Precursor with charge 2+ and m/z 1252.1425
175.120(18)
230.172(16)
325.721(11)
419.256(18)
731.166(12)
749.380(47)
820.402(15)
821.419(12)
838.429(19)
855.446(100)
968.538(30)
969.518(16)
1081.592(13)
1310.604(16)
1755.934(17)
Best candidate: (tmtpro)-NTNDANSC(cam)QIIIPQNQVNR, 90%
Elemental formula: C96[13C]7H172N32[15N]2O36S
Calculated mass: 2502.2570 Da
Precursor mass error: +5.4 ppm
Peak annotations:
y1 175.12
b1 419.26
b4 749.38
b5 820.40
y7-17 838.43
y7 855.45
y8 968.54
y9 1081.59

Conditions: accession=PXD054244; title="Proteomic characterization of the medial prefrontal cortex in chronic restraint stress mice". Sample source (organism): Mus musculus. Experimental condition: material: medial prefrontal cortex. For digestion, trypsin was used. The spectra were recorded on Orbitrap Fusion Lumos.